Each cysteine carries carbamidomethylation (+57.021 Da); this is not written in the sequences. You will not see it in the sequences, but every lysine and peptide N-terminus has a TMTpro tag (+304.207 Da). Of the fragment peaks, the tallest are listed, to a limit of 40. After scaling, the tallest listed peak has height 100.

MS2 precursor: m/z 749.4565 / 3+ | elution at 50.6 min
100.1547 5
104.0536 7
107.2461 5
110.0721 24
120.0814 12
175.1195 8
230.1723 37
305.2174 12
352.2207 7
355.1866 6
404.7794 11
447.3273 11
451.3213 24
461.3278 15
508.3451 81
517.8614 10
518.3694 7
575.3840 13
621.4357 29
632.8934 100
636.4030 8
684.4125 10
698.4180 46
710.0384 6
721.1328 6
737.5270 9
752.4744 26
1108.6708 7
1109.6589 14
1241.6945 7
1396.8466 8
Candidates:
* KAILDDMVMLGK (very high)
Mods: only the fixed ones | Calculated mass: 2245.3360 Da | Precursor mass error: +5.2 ppm | Bonds covered: 11 of 11 | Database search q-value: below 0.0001 | Protein: Long-chain-fatty-acid--CoA ligase 6 (Acsl6, Q91WC3) | Protein's organism: Mus musculus | Order not shown by the fragments: none
Peak labels: y1 at 451.3213, y2 at 508.3451, y3 at 621.4357, y4 at 752.4744, b1 at 737.5270, b2++ at 404.7794, b3++ at 461.3278, b4++ at 517.8614, b5++ at 575.3840, b6++ at 632.8934, b7++ at 698.4180, imm(M) at 104.0536, intact tag at 305.2174

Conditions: The sample comes from Mus musculus. Proteins were digested with trypsin. Instrument for these spectra: Orbitrap Fusion Lumos.